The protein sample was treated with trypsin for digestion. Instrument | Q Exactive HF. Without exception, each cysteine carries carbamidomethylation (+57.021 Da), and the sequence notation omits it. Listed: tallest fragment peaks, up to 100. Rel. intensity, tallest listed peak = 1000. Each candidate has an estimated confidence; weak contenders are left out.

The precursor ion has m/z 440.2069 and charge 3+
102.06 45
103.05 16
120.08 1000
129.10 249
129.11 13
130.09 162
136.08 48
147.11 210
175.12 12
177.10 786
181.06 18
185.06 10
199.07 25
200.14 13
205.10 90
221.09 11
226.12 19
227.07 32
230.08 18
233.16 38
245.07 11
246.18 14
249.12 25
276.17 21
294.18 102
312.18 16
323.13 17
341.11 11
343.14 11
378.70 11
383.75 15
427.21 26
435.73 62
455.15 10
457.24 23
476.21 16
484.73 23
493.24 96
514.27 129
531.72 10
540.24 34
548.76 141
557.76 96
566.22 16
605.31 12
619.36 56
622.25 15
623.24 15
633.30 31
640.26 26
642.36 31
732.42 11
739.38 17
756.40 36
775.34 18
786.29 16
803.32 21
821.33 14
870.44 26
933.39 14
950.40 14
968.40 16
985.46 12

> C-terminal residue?
K, that is, lysine.

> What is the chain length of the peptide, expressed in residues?
11 residues.

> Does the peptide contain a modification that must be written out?
No, none.

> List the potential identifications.
- GFEDNNKGYFK, probability 0.99

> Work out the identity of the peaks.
{"120.08": "F immonium", "177.10": "a2", "129.10": "y1-H2O", "147.11": "y1", "130.09": "y1-NH3", "548.76": "y9-H2O²⁺", "514.27": "y4", "294.18": "y2", "557.76": "y9²⁺", "493.24": "y8²⁺", "205.10": "b2", "435.73": "y7²⁺", "136.08": "Y immonium", "102.06": "E immonium", "756.40": "y6", "227.07": "int. ED-H2O", "642.36": "y5", "870.44": "y7", "427.21": "y7-NH3²⁺", "249.12": "y4-NH3²⁺", "484.73": "y8-NH3²⁺", "457.24": "y3", "276.17": "y2-H2O", "230.08": "int. DN", "739.38": "y6-NH3", "378.70": "y6²⁺", "245.07": "int. ED", "221.09": "int. GY"}